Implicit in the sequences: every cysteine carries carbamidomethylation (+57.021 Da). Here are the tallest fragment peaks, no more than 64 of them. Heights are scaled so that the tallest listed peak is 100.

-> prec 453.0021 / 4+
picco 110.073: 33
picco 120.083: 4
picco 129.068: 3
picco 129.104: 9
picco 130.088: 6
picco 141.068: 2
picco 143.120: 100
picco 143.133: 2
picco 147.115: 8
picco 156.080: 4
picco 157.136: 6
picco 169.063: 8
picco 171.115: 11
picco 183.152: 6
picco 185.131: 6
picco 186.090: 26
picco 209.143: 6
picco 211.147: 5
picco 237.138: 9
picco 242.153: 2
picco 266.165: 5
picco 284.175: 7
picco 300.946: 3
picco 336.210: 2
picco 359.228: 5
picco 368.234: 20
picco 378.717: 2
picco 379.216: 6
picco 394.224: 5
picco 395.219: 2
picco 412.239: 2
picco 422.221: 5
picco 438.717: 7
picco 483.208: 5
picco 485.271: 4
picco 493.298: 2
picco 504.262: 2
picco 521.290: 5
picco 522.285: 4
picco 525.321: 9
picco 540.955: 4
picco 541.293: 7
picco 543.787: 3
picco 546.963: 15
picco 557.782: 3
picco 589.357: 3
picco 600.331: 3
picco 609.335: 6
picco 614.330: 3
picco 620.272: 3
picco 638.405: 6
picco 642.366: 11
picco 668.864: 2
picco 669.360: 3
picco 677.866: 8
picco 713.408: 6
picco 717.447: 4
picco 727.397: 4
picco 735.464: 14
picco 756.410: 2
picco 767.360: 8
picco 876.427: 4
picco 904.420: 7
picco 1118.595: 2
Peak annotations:
110.073 → imm(H)
129.104 → y1-H2O
130.088 → y1-NH3
143.120 → a2
147.115 → y1
171.115 → b2
183.152 → internal-PL-CO
186.090 → internal-GQ
209.143 → internal-VH-CO
211.147 → internal-PL
237.138 → internal-VH
242.153 → internal-IQ
266.165 → y2-H2O
284.175 → y2
336.210 → internal-VHV
368.234 → y6++
379.216 → internal-IQH
394.224 → y3-H2O
412.239 → y3
422.221 → internal-GQVH
483.208 → internal-HVMD
485.271 → y12+++
525.321 → y4
546.963 → y14+++
589.357 → internal-PLIQH
600.331 → y10-H2O++
609.335 → y10++
638.405 → y5
668.864 → y11-H2O++
669.360 → y11-H2O++ isotope
677.866 → y11++
727.397 → y12++
735.464 → y6
1118.595 → y9
Hits: {"GIGQVHVMDHPLIQHK": 0.99}
PTMs: none
Molecular formula: C80H129N25O21S
Calculated monoisotopic mass: 1807.9516 Da
Precursor mass error: +15.3 ppm
Explained intensity: 73%
Bond coverage: 11 of 15
From protein: Uracil phosphoribosyltransferase (upp, A0A2X0SG18)
Precursor neutral mass: 1807.979 Da
Stretches of unproven order: G1-I2, G3-Q4, M8-H10

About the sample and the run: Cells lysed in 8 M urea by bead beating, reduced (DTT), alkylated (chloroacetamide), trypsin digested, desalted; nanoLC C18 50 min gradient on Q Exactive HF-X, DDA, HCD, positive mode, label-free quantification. Sample conditions: material: bacterial cells; medium: meat simulation medium; time: exponential growth phase. Peptides were produced with trypsin as the protease. The peptide ions were fragmented by HCD; the mass spectrometer was Q Exactive HF-X.